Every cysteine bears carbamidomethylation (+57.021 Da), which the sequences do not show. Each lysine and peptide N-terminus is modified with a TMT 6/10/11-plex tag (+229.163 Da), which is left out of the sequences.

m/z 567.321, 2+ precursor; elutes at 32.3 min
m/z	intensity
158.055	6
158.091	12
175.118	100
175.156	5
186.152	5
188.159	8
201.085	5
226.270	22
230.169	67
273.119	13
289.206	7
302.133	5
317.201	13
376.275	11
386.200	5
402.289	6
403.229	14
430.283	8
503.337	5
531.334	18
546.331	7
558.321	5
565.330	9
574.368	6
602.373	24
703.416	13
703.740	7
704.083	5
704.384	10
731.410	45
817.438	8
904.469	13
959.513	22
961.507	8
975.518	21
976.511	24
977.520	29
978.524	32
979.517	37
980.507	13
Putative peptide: SLTAEIDR (very strong, 99%)
Chemical formula: C45[13C]4H85N12[15N]O17
Monoisotopic mass: 1132.6291 Da
Bonds covered: 6 of 7
Protein match: Arginine--tRNA ligase, cytoplasmic (RARS1, P54136)
Protein positions: 21-28
Labelled peaks:
y1	175.118
y3	403.229
y7	817.438
b1	317.201
b2	430.283
b3	531.334
b4	602.373
b5	731.410
b7	959.513
y1-NH3	158.091
y2-NH3	273.119
y3-NH3	386.200
a1	289.206
a2	402.289
a3	503.337
a5	703.416
prec-H2O++	558.321
AE internal	201.085
TAE internal	302.133
intact tag	230.169

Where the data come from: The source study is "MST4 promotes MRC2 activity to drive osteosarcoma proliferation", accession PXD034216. Organism: Homo sapiens. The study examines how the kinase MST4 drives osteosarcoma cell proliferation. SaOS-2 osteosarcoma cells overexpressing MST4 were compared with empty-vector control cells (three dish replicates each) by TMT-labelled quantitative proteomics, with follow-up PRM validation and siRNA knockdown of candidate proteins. Experimental condition: strain: SaOS-2; material: osteosarcoma cells; tmt mix: MST4 overexpression and empty vector control, three replicates each. The proteins had been digested by trypsin. The measurements used Orbitrap Fusion as the mass spectrometer and HCD for fragmentation.